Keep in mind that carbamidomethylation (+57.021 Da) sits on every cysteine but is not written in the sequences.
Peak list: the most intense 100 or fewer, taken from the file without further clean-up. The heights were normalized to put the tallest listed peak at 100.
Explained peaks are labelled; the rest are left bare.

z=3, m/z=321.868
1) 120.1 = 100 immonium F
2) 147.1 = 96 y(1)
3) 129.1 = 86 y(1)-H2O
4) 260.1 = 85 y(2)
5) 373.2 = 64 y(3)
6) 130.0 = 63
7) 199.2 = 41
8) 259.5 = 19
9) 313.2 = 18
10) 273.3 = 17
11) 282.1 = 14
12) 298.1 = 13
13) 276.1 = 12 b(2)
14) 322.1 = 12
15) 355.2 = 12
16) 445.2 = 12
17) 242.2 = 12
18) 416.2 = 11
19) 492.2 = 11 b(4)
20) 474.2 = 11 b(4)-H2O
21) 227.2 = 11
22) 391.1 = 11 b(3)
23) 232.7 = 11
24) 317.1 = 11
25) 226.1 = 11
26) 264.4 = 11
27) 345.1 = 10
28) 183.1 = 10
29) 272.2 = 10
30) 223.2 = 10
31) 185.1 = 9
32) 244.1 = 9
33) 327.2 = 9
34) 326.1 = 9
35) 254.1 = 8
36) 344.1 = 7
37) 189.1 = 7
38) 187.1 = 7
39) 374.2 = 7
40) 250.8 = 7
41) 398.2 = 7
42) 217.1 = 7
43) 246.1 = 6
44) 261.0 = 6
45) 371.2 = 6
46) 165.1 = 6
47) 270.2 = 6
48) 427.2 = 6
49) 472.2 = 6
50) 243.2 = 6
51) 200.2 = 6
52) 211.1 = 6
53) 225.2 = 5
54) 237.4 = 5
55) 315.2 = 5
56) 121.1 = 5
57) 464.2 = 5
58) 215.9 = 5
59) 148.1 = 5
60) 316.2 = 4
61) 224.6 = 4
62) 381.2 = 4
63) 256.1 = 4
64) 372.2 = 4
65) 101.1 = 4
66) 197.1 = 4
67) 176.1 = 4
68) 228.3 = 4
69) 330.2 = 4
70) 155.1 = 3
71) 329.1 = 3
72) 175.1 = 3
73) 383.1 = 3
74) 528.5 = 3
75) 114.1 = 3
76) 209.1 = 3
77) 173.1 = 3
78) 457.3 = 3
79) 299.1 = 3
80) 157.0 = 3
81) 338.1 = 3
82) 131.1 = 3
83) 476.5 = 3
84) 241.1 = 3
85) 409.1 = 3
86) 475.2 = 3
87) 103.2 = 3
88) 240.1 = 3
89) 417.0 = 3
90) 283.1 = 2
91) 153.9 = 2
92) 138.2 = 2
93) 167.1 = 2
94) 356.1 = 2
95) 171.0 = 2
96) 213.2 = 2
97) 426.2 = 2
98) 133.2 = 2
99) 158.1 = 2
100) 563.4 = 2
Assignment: FKDTVILK
How sure: 0.98
Modifications: none
Chemical formula: C46H78N10O12
Monoisotopic mass: 962.5801 Da
Intensity explained: 42%
Bonds covered: 6 of 7
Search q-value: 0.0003
From protein: Titin (TTN, Q8WZ42)
Organism: Homo sapiens
Stretches of unproven order: F1-K2

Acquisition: Species: Homo sapiens. Proteolysis was carried out with trypsin. Measured on Orbitrap Fusion Lumos (HCD). MS2 resolution: low (0.5 m/z tolerance).